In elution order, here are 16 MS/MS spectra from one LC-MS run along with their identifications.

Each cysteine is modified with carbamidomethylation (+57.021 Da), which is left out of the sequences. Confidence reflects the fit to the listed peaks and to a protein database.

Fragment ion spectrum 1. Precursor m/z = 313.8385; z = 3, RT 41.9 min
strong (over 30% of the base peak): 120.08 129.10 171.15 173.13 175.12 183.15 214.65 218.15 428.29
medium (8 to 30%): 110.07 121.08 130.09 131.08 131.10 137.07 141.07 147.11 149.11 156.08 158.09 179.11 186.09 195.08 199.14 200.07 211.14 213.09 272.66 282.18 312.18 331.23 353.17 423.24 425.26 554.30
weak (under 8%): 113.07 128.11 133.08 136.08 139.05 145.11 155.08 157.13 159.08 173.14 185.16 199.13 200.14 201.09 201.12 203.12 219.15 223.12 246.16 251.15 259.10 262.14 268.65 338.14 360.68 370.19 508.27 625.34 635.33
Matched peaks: y1+ = 175.12; y2+ = 312.18; y3+ = 425.26; y4+ = 554.30; y5+ = 625.34; y6++ = 370.19; b2+ = 201.12; y1-NH3+ = 158.09; y4-H2O++ = 268.65; a2+ = 173.13; immonium H = 110.07
Peptide: SLNAEIHR, 0.99
Molecular formula: C39H66N14O13
Error: +0.3 ppm

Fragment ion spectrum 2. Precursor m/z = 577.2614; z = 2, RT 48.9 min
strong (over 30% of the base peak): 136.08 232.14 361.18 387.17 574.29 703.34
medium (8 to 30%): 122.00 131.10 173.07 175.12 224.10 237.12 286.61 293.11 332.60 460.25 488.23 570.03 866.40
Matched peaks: y1+ = 175.12; y2+ = 232.14; y3+ = 361.18; y4+ = 460.25; y5+ = 574.29; y6+ = 703.34; y7+ = 866.40; int(YE) = 293.11; immonium Y = 136.08
Peptide: EGTYENVEGR, 0.99
Molecular formula: C47H72N14O20
Error: +3.0 ppm

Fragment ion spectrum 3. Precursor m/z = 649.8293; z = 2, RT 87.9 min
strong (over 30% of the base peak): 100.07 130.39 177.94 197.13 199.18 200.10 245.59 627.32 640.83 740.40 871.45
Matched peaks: y7+ = 627.32; y8+ = 740.40; y9+ = 871.45; b2+ = 200.10; precursor-H2O++ = 640.83
Peptide: QAEVMISGPGPGR, 0.90
Molecular formula: C54H91N17O18S
Error: -0.6 ppm
Organism: Physcomitrium patens

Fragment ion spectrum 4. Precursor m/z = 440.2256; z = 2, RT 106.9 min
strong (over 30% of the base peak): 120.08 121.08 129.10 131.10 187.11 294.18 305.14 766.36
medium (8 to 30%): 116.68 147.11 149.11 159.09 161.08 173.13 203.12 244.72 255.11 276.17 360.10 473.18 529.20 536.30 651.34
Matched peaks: y1+ = 147.11; y2+ = 294.18; y4+ = 536.30; y5+ = 651.34; y6+ = 766.36; b4+ = 473.18; y1-H2O+ = 129.10; y2-H2O+ = 276.17; int(DDE) = 360.10; immonium F = 120.08
Peptide: IDDELFK, 0.99
Molecular formula: C40H62N8O14
Error: -2.2 ppm

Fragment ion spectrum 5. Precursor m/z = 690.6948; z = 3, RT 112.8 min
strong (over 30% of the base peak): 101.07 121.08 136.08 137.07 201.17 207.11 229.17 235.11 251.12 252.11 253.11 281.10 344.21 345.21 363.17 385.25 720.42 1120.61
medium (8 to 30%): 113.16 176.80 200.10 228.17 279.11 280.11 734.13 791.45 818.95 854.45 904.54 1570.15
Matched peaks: y3+ = 385.25; y6+ = 720.42; y7+ = 791.45; y8+ = 904.54; y10+ = 1120.61; y17++ = 854.45; b2+ = 235.11; b3+ = 363.17; a2+ = 207.11; int(QA) = 200.10; immonium Q = 101.07; immonium Y = 136.08
Peptide: AYQAASSTAVTDLAPTHPIR, 0.90
Molecular formula: C90H144N26O30
Error: +4.1 ppm
Organism: Physcomitrium patens

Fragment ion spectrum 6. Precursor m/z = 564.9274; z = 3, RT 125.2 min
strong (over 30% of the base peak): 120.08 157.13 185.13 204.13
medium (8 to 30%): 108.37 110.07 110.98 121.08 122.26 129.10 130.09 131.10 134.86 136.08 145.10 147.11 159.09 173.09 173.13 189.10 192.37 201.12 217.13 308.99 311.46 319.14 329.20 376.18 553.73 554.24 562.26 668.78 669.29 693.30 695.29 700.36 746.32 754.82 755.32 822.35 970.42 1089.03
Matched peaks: y1+ = 147.11; y2+ = 204.13; y4+ = 376.18; y5+ = 562.26; y6+ = 693.30; y7+ = 822.35; y9++ = 553.73; y11++ = 668.78; y13++ = 754.82; b2+ = 185.13; y1-H2O+ = 129.10; y1-NH3+ = 130.09; y12-H2O++ = 695.29; a2+ = 157.13; int(TA-CO) = 145.10; int(TA) = 173.09; immonium H = 110.07; immonium F = 120.08; immonium W = 159.09; y13++ iso1 = 755.32
Peptide: ALTATEHFEMWGDGK, 0.99
Molecular formula: C75H109N19O24S
Error: -0.6 ppm
Organism: Physcomitrium patens

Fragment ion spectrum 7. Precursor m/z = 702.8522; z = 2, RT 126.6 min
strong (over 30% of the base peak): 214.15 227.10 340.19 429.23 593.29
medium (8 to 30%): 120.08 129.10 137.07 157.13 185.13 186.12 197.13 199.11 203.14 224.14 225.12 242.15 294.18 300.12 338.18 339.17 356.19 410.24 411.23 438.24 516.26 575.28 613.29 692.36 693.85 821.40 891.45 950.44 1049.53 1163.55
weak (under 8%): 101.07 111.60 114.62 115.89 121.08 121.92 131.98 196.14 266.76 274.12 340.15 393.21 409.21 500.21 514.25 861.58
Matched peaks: y2+ = 294.18; y3+ = 409.21; y5+ = 593.29; y6+ = 692.36; y7+ = 821.40; y8+ = 950.44; y10+ = 1163.55; b2+ = 242.15; b3+ = 356.19; y1-H2O+ = 129.10; y5-H2O+ = 575.28; y9-H2O++ = 516.26; b2-H2O+ = 224.14; b2-NH3+ = 225.12; b3-H2O+ = 338.18; b3-NH3+ = 339.17; b4-NH3+ = 438.24; b8-H2O+ = 891.45; a1+ = 101.07; a2+ = 214.15; precursor-H2O++ = 693.85; int(VP) = 197.13; int(PSD) = 300.12; immonium F = 120.08
Peptide: QLNVEEVPSDFK, 0.99
Molecular formula: C62H97N15O22
Error: -2.4 ppm
Organism: Physcomitrium patens

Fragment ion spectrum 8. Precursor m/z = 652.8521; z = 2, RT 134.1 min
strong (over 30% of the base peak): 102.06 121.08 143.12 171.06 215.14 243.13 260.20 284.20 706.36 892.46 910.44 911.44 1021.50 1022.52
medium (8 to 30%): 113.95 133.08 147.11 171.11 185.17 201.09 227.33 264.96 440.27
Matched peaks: y1+ = 147.11; y2+ = 260.20; y6+ = 706.36; y8+ = 892.46; y9+ = 1021.50; b2+ = 171.11; b3+ = 284.20; a2+ = 143.12; int(IE-CO) = 215.14; int(IE) = 243.13; immonium E = 102.06
Peptide: GLIESVTSEELK, 0.99
Molecular formula: C56H97N13O22
Error: +1.9 ppm
Organism: Physcomitrium patens

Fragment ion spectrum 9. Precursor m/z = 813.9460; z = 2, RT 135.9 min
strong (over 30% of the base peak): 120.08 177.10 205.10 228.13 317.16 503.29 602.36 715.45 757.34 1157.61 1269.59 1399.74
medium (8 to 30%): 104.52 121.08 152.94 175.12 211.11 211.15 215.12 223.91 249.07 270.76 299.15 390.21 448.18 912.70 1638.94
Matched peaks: y1+ = 175.12; y4+ = 390.21; y5+ = 503.29; y6+ = 602.36; y7+ = 715.45; y13+ = 1399.74; b2+ = 228.13; b2-NH3+ = 211.11
Peptide: VQLENDNVLVIGGTR, 0.99
Molecular formula: C69H119N21O24
Error: +2.3 ppm
Organism: Physcomitrium patens

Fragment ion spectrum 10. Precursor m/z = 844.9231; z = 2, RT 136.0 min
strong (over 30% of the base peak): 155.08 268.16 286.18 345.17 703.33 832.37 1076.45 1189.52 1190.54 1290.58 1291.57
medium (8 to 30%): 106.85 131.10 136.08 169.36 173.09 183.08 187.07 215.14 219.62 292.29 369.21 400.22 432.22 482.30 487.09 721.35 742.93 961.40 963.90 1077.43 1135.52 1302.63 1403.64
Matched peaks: y4+ = 432.22; y7+ = 703.33; y8+ = 832.37; y9+ = 961.40; y10+ = 1076.45; y11+ = 1189.52; y12+ = 1290.58; y13+ = 1403.64; b2+ = 173.09; b3+ = 286.18; b2-H2O+ = 155.08; b3-H2O+ = 268.16; b5-H2O+ = 482.30; int(EG) = 187.07; int(TL) = 215.14
Peptide: ATLLTLDEEGDVAGER, 0.99
Molecular formula: C70H117N19O29
Error: +3.1 ppm

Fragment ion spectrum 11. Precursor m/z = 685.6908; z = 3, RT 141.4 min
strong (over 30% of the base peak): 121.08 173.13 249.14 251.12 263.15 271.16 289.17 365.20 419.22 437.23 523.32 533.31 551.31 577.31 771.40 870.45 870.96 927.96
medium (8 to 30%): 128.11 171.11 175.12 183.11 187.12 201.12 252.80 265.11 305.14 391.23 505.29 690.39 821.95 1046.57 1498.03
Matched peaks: y1+ = 175.12; y5+ = 577.31; y6+ = 690.39; y9+ = 1046.57; y14++ = 771.40; y15++ = 821.95; y16++ = 870.45; y17++ = 927.96; b2+ = 201.12; b2-H2O+ = 183.11; a2+ = 173.13; y16++ iso1 = 870.96
Peptide: VTDPTLSASHLQDLPGFTR, 0.90
Molecular formula: C90H143N25O30
Error: +3.5 ppm
Organism: Physcomitrium patens

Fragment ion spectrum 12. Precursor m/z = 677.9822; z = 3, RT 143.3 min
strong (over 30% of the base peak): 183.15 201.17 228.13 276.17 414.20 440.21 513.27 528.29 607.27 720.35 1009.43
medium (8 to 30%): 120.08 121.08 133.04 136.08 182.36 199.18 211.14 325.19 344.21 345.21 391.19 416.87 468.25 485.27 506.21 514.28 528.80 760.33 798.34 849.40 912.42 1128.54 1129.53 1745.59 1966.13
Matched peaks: y2+ = 276.17; y3+ = 391.19; y4+ = 506.21; y5+ = 607.27; y6+ = 720.35; y7+ = 849.40; y8+ = 1009.43; y13++ = 760.33; b4+ = 414.20; b5+ = 513.27; a5+ = 485.27; int(PL-CO) = 183.15; int(PL) = 211.14; int(LN) = 228.13; int(PLN) = 325.19; int(PLND) = 440.21; immonium C(cam) = 133.04
Peptide: ADLNVPLNDACEITDDTR, 0.99
Molecular formula: C82H134N24O34S
Error: +1.6 ppm
Organism: Physcomitrium patens

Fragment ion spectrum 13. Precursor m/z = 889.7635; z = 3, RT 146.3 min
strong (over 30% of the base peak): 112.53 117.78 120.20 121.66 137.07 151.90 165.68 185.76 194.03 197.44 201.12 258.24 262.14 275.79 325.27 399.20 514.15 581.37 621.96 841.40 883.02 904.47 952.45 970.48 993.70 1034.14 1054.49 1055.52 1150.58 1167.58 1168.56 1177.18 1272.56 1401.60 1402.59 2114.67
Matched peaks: y2+ = 262.14; y3+ = 399.20; y7+ = 841.40; y11+ = 1272.56; y12+ = 1401.60; b6+ = 581.37; b10+ = 1054.49; b11+ = 1167.58; y8-H2O+ = 952.45; b11-NH3+ = 1150.58
Peptide: VPSIIADNEDLVESSQEIDDVHDK, 0.90
Molecular formula: C112H179N29O46
Error: +4.8 ppm
Organism: Physcomitrium patens

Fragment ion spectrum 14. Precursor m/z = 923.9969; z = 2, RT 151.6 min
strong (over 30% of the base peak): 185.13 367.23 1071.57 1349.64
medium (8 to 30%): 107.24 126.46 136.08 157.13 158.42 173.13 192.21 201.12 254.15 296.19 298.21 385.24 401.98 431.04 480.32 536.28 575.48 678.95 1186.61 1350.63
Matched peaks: y9+ = 1071.57; y9++ = 536.28; y10+ = 1186.61; y11+ = 1349.64; b2+ = 185.13; b3+ = 298.21; b4+ = 385.24; b4-H2O+ = 367.23; b5-H2O+ = 480.32; a2+ = 157.13; int(LS-CO) = 173.13; int(LS) = 201.12; immonium Y = 136.08
Peptide: ALLSIYDPQVTEEQIK, 0.90
Molecular formula: C83H135N19O28
Error: +3.7 ppm

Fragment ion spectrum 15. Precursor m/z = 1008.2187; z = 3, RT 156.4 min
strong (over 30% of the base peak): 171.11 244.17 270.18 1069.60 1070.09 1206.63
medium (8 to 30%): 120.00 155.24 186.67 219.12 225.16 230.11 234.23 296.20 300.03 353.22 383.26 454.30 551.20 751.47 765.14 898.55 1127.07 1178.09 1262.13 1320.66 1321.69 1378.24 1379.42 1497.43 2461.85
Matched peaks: y2+ = 244.17; y4+ = 454.30; y7+ = 751.47; y8+ = 898.55; y20++ = 1069.60; b2+ = 171.11; b3+ = 270.18; b4+ = 383.26; int(TQ) = 230.11
Peptide: VAVITQGTDPTIVAEDGKVTEFPVTPIPK, 0.90
Molecular formula: C137H224N32O44
Error: +2.3 ppm
Organism: Physcomitrium patens

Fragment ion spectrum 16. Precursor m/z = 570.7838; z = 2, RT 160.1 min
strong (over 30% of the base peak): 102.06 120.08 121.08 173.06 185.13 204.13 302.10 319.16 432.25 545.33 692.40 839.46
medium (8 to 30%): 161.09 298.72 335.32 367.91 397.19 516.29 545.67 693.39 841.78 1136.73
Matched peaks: y2+ = 204.13; y3+ = 319.16; y4+ = 432.25; y5+ = 545.33; y6+ = 692.40; y7+ = 839.46; b2+ = 173.06; b3+ = 302.10; immonium E = 102.06; immonium F = 120.08
Peptide: DGEFFLLDGK, 0.99
Molecular formula: C53H77N11O17
Error: +2.8 ppm
Organism: Physcomitrium patens

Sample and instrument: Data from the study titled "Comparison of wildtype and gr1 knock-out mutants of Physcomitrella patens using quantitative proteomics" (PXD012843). In terms of species, the sample is from Physcomitrium patens. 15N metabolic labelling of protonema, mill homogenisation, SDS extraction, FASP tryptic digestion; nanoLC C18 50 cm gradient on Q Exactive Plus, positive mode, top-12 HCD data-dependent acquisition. Sample details: material: protonema; treatment: low light; mixed genotypes: wild type background (plastid roGFP2 sensor line) and gr1 knockout. Proteolysis was carried out with trypsin. Dissociation method: HCD.